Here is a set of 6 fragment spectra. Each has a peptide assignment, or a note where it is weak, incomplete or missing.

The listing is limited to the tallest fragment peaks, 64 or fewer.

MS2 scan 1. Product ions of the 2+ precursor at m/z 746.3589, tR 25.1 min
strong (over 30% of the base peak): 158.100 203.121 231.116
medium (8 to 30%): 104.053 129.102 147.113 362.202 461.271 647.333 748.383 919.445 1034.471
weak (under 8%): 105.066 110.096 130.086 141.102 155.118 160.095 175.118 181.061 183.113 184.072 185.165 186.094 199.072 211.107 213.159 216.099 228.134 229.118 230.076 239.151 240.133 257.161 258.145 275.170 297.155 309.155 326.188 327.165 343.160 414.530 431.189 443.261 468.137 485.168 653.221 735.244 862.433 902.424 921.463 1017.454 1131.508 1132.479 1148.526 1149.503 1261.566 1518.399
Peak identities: y1 (147.113) | y2 (275.170) | y3 (362.202) | y4 (461.271) | y6 (647.333) | y7 (748.383) | y8 (862.433) | y9 (919.445) | y10 (1034.471) | y11 (1148.526) | b2 (231.116) | y1-H2O (129.102) | y1-NH3 (130.086) | y2-H2O (257.161) | y2-NH3 (258.145) | y4-H2O (443.261) | y9-NH3 (902.424) | y10-NH3 (1017.454) | b3-H2O (326.188) | a2 (203.121) | VI-CO internal (185.165) | EV-H2O internal (211.107) | VI internal (213.159) | NT internal (216.099) | IN internal (228.134) | EV internal (229.118) | ND internal (230.076) | IND internal (343.160) | imm M (104.053)
Best candidate: MVINDGNTGEVSQK, 0.99
Modifications: none; Explained intensity: 80%; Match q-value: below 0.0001; Observed mass: 1490.703 Da; Order not fixed by the main ion series: M1-V2, G9-E10

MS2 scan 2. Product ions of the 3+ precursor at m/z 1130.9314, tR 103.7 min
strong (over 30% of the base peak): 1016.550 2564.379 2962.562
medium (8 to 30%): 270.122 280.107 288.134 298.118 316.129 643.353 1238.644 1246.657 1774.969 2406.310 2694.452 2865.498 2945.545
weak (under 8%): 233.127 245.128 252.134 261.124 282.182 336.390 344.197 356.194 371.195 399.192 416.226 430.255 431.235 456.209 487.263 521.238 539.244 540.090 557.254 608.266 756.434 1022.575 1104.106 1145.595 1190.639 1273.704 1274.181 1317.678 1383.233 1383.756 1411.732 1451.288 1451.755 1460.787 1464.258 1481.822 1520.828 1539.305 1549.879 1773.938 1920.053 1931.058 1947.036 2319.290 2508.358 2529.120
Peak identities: y4 (416.226) | y5 (487.263) | y7 (643.353) | y8 (756.434) | y10 (1016.550) | y11 (1145.595) | y12 (1246.657) | y13 (1317.678) | y17 (1773.938) | y21 (2319.290) | y22 (2406.310) | y24 (2564.379) | y27 (2865.498) | y28 (2962.562) | b2 (316.129) | y4-NH3 (399.192) | y24-H2O++ (1273.704) | y24-NH3++ (1274.181) | y28-NH3 (2945.545) | b2-H2O (298.118) | a2 (288.134) | PY-CO internal (233.127) | PF internal (245.128) | PY internal (261.124) | PFV internal (344.197) | PTAEG internal (456.209) | PTAEGT internal (557.254)
Best candidate: EWIPTAEGTSLYIRPFVIATEPYLGVAPSGR, 0.99
Modifications: none; Explained intensity: 75%; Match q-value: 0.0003; Observed mass: 3389.772 Da; Order not fixed by the main ion series: E1-W2, T5-E7, G8-T9, L11-R14, P15-I18, P22-Y23, G25-V26, P28-R31

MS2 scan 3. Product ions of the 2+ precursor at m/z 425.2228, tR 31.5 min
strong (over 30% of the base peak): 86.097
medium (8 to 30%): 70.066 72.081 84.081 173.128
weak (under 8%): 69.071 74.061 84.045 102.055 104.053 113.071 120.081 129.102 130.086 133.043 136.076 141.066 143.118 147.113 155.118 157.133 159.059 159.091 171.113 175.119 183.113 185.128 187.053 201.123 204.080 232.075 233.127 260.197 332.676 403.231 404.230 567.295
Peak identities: y1 (147.113) | y2 (260.197) | b2 (201.123) | y1-H2O (129.102) | y1-NH3 (130.086) | b2-H2O (183.113) | a2 (173.128) | imm E-H2O (84.045) | imm K-NH3 (84.081) | imm L/I (86.097) | imm E (102.055) | imm M (104.053)
Best candidate: ISMEEIK, 0.70; else none of these, 0.30
Observed mass: 848.431 Da

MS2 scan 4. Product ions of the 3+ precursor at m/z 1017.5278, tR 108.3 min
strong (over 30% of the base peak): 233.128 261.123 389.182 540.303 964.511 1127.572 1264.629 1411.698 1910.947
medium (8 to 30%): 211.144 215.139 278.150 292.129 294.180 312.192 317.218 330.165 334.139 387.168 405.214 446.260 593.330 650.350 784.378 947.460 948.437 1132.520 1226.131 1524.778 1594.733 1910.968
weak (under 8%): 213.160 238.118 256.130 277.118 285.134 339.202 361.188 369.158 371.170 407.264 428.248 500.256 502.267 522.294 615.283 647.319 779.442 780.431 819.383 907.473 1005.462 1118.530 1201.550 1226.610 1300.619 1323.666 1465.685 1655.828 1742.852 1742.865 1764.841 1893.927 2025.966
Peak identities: y3 (317.218) | y4 (446.260) | y5 (593.330) | y9 (964.511) | y10 (1127.572) | y11 (1264.629) | y12 (1411.698) | y13 (1524.778) | y14 (1655.828) | y15 (1742.852) | y17 (1910.947) | y18 (2025.966) | b2 (213.160) | y4-H2O (428.248) | y17-NH3 (1893.927) | y17-NH3++ (947.460) | PAS-H2O internal (238.118) | PAS internal (256.130) | PIT-H2O internal (294.180) | PIT internal (312.192) | TLD internal (330.165) | FEG internal (334.139) | QPI internal (339.202) | PASM internal (387.168) | PYQ internal (389.182) | PASMI internal (500.256) | YQPI internal (502.267) | PITLD internal (540.303) | PASMIF internal (647.319)
Best candidate: IVPYQPITLDPASMIFHYGQSVFEGLK, 0.99
Modifications: none; Explained intensity: 58%; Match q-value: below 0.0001; Observed mass: 3049.562 Da; Order not fixed by the main ion series: I1-V2, P3-L9, P11-A12, G19-V22, G25-K27

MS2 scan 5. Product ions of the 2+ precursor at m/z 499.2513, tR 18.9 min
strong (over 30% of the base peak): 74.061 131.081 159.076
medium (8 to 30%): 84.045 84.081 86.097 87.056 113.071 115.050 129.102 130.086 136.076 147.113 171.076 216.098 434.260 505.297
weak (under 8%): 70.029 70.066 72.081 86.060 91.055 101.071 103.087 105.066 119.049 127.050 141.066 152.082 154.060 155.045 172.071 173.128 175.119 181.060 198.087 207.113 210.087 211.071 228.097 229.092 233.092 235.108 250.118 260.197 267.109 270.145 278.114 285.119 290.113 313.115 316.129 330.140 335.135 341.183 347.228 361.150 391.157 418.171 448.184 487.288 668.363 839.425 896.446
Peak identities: y1 (147.113) | y2 (260.197) | y3 (347.228) | y4 (434.260) | y5 (505.297) | y6 (668.363) | y8 (839.425) | y9 (896.446) | b2 (159.076) | b3 (216.098) | b4 (330.140) | y1-H2O (129.102) | y1-NH3 (130.086) | y5-H2O (487.288) | b2-H2O (141.066) | b3-H2O (198.087) | b4-NH3 (313.115) | a1 (74.061) | a2 (131.081) | GG internal (115.050) | GN internal (172.071) | YA-CO internal (207.113) | GGN internal (229.092) | YA internal (235.108) | NY-CO internal (250.118) | NY internal (278.114) | GNY internal (335.135) | imm K-NH3 (84.081) | imm L/I (86.097) | imm N (87.056) | imm Y (136.076)
Best candidate: TGGNYASSLK, 0.99
Modifications: none; Explained intensity: 80%; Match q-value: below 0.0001; Observed mass: 996.488 Da; Order not fixed by the main ion series: none

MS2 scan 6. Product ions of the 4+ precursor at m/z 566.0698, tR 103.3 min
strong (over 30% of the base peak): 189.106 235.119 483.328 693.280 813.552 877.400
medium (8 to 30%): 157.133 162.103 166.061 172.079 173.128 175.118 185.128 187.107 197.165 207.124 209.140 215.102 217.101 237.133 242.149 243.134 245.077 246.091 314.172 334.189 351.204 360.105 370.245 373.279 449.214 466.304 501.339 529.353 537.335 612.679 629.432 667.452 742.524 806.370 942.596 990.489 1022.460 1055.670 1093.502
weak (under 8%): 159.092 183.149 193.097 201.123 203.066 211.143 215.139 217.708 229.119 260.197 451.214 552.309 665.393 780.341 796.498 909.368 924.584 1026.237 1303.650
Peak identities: y2 (260.197) | y3 (373.279) | y4 (501.339) | y5 (629.432) | y6 (742.524) | y7 (813.552) | y8 (942.596) | y9 (1055.670) | b2 (217.101) | b9 (1022.460) | y4-H2O (483.328) | y8-H2O (924.584) | a2 (189.106) | ALE internal (314.172) | PHV internal (334.189) | DED internal (360.105) | LKQ internal (370.245) | PHVD internal (449.214) | CIPH internal (451.214) | PHVDED internal (693.280)
Best candidate: LCIPHVDEDLALEALKQLIK, 0.99
Modifications: none; Explained intensity: 40%; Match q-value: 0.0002; Observed mass: 2260.250 Da; Order not fixed by the main ion series: L1-C2, I3-D9, L10-A11, I19-K20

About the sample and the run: Organism: Priestia megaterium NBRC 15308 = ATCC 14581. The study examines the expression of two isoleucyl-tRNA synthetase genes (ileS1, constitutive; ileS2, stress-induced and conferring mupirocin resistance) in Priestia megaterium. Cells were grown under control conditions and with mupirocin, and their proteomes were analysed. The sample: strain: NBRC 15308 (ATCC 14581). The digest was prepared with trypsin. The mass spectrometer was Q Exactive.